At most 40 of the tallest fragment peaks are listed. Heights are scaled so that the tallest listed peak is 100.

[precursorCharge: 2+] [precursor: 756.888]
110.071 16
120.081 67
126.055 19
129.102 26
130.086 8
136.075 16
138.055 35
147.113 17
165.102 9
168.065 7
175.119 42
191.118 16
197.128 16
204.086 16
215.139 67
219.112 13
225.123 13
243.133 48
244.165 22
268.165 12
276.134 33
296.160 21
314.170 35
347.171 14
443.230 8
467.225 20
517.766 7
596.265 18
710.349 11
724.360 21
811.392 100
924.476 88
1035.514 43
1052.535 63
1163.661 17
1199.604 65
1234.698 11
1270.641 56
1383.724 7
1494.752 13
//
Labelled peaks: 120.081: F immonium, 136.075: Y immonium, 175.119: y1, 191.118: int(AF-CO), 215.139: a2, 219.112: int(AF), 225.123: b2-H2O, 243.133: b2, 276.134: int(FQ), 296.160: b3-H2O, 314.170: b3, 347.171: int(AFQ), 443.230: b4-H2O, 467.225: y3, 517.766: y8-H2O++, 596.265: y4, 724.360: y5, 811.392: y6, 924.476: y7, 1035.514: y8-NH3, 1052.535: y8, 1199.604: y9, 1270.641: y10, 1383.724: y11
Peptide: ELAFQISKEYER
Reliability: very high
Modifications: none | Calculated mass: 1511.7620 Da | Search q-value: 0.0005 | Organism: Spodoptera frugiperda | Precursor neutral mass: 1511.761 Da | Residues whose order the peaks leave open: Y10-E11

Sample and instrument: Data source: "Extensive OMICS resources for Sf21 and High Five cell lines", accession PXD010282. Organisms in this study: Spodoptera frugiperda and Trichoplusia ni. Sample conditions: strain: Sf21; material: cells; extract: tryptic peptides, high pH reversed-phase prefractionated; method: MaxQuant Andromeda peak list, HCD FTMS. Proteins were cut into peptides with trypsin. Fragment peaks have been charge-reduced to 1+ wherever their charge could be determined.